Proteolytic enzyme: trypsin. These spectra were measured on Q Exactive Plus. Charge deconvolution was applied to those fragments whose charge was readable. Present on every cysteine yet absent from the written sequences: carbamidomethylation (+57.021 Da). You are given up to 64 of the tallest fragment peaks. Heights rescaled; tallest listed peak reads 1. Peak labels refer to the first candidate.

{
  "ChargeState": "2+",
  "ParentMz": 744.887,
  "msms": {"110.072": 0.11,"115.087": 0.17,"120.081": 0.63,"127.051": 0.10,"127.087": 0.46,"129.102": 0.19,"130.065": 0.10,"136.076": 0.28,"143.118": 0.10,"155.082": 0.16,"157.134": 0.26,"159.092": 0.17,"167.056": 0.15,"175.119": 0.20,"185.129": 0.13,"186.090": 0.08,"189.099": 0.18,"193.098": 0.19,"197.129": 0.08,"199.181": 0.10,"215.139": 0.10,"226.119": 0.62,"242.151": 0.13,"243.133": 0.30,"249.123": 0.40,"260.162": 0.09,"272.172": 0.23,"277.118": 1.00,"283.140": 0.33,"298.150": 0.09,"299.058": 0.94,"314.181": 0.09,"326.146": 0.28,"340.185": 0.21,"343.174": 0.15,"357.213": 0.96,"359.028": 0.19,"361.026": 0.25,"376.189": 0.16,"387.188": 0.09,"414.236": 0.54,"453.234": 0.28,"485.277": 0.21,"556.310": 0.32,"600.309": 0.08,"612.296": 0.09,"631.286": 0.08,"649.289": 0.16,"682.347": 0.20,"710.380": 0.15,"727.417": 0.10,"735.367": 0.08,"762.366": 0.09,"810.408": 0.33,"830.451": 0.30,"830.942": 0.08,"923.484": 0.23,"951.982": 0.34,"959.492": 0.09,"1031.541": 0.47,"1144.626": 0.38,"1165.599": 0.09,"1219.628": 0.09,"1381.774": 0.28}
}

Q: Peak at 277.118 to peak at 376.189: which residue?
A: A difference of 99.071 is observed; it matches valine (V), residue mass 99.068.

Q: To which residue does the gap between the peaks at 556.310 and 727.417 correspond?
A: The spacing of 171.107 matches lysine (K) with carbamylation, whose residue mass is 171.101.

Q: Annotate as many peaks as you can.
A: 260.162 [y2 +QL], 357.213 [y3 +P], 414.236 [y4 +G], 485.277 [y5 +A], 556.310 [y6 +A], 727.417 [y7 +K(carb)], 277.118 [b2 +FE], 376.189 [b3 +V], 649.289 [b6 +SDA], 762.366 [b7 +I], 242.151 [y2-H2O], 243.133 [y2-NH3], 340.185 [y3-NH3], 710.380 [y7-NH3], 249.123 [a2], 226.119 [internal AGP], 283.140 [internal GPQ], 314.181 [internal K(carb)AA], 387.188 [internal SDAI], 120.081 [F immonium]

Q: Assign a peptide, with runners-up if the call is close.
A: FEVSDAIK(carb)AAGPQL
Confidence in the match: very likely, 90%

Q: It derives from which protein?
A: Phosphoenolpyruvate carboxykinase (ATP) (pckA, Q9HTZ7), residues 500 to 513.

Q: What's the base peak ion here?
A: The ion b2 accounts for m/z 277.118: the first 2 residues (FE), charge 1+.

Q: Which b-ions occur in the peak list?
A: b2, b3, b6 and b7.

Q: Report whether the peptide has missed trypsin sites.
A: Missed sites: 0.